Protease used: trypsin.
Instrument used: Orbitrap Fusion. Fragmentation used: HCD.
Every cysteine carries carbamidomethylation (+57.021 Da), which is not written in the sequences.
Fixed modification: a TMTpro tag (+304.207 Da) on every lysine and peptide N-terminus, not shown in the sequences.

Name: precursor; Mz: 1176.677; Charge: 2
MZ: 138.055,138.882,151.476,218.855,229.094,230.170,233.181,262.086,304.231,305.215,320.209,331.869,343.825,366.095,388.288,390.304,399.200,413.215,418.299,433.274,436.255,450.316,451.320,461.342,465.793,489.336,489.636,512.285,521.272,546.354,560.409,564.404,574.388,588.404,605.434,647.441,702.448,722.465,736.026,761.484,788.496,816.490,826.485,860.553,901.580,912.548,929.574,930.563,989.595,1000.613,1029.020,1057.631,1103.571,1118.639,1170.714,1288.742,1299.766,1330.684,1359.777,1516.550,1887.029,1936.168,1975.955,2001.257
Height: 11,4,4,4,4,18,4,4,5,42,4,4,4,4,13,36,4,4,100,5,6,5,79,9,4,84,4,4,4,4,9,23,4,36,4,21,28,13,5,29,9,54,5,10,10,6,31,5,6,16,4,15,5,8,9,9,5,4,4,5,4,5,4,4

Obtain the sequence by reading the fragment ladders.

The uncharged mass of the precursor at m/z 1176.677 (2+) is 2351.339 Da.

Reading from the N-terminal end, the b series starts at a proton (1.007):
b1 418.299: +417.292 = L/I with the terminal +304.21
b2 489.336: +71.037 = A
b3 588.404: +99.068 = V
b4 702.448: +114.044 = N
b5 816.490: +114.042 = N
b6 929.574: +113.084 = L/I
b7 1000.613: +71.039 = A
b8 1057.631: +57.018 = G
b9 1170.714: +113.083 = L/I
b10 1299.766: +129.052 = E
MH+ minus water minus the last b ion: 1034.57 = a gap (residues unknown)

What the steps support is LAVNNLAGLE(1034.57 Da); they leave the rest open. Each L may be isoleucine.

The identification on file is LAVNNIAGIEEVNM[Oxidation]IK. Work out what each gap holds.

Gap 1034.57 -> EVNM[Oxidation]IK[TMTpro] (1034.576)
Total: 2351.338 Da calculated, 2351.339 Da from the precursor.

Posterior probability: 0.99
Annotation: y1+ (451.32); y2+ (564.40); b1+ (418.30); b2+ (489.34); b3+ (588.40); b4+ (702.45); b5+ (816.49); b6+ (929.57); b7+ (1000.61); b8+ (1057.63); b9+ (1170.71); b10+ (1299.77); y3-CH4SO+ (647.44); y4-CH4SO+ (761.48); y5-CH4SO+ (860.55); y6-CH4SO+ (989.60); y7-CH4SO+ (1118.64); y9-CH4SO+ (1288.74); y10-CH4SO+ (1359.78); b6-NH3+ (912.55); a1+ (390.30); a2+ (461.34); a3+ (560.41); a5+ (788.50); a6+ (901.58); internal NN (229.09); internal NM[Oxidation] (262.09); internal AVNN (399.20); internal NNIA (413.22); cleaved tag (305.22)